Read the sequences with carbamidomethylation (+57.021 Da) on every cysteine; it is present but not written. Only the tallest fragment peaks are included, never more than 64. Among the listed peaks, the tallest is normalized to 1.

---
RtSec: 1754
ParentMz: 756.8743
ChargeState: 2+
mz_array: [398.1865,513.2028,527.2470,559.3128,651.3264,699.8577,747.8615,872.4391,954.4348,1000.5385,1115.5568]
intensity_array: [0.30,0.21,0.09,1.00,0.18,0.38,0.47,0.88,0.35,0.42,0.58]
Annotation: 398.1865 is b3 | 513.2028 is b4 | 559.3128 is y5 | 651.3264 is y11^2 | 699.8577 is y12^2 | 747.8615 is prec-H2O^2 | 872.4391 is y8 | 954.4348 is b8 | 1000.5385 is y9 | 1115.5568 is y10
Match: NPWDKPTDPDSIK
P(correct): 0.99
Mods: none; Formula: C67H101N17O23; Theoretical neutral mass: 1511.7256 Da; Intensity explained: 98%; Cleavages seen: 6 of 12; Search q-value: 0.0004; From protein: NAD(P)H-quinone oxidoreductase subunit L, chloroplastic (ndhL, Q9CAC5); Protein positions: 162-174; Species: Arabidopsis thaliana; Measured neutral mass: 1511.734 Da; Order not fixed by the main ion series: P6-D8, P9-K13

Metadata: The sample was sourced from Arabidopsis thaliana. Sample details: strain: Col-0; time: 2.5 weeks growth; medium: soil, 16 hour photoperiod. The protease used was trypsin. Data were collected on Q Exactive.